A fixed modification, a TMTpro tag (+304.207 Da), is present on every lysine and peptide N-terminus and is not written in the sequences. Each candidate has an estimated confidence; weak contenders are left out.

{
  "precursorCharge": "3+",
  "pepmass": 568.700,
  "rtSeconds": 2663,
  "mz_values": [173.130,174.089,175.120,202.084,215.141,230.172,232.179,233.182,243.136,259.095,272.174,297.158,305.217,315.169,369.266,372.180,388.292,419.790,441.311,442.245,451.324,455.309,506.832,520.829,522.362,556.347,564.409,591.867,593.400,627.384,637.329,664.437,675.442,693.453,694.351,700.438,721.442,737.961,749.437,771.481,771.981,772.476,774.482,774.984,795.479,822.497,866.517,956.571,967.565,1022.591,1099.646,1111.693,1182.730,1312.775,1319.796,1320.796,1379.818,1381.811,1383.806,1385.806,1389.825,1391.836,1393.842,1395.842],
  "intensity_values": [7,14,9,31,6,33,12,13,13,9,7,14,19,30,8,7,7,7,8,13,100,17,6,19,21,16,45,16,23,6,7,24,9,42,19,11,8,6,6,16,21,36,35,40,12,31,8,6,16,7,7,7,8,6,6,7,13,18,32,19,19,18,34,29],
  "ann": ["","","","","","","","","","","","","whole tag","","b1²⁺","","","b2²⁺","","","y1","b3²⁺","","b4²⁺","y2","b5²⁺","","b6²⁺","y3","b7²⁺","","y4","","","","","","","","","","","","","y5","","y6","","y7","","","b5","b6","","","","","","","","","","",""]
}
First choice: KTAMAAAK
Match probability: 99%
PTMs: only the fixed ones
Molecular formula: C57[13C]21H137N13[15N]6O19S
Intensity explained: 29%
Bonds covered: 7 of 7
Protein match: Large ribosomal subunit protein eL24 (Rpl24, Q8BP67)
Position in protein: 124-131
Species: Mus musculus
Stretches of unproven order: none

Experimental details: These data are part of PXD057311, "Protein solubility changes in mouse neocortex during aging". Taxonomy: Mus musculus. Sample conditions: run type: fraction series; material: neocortex; fraction: basic pH fraction 30. Protease for the digest: trypsin. The instrument was Orbitrap Exploris 480, and the fragmentation method was HCD.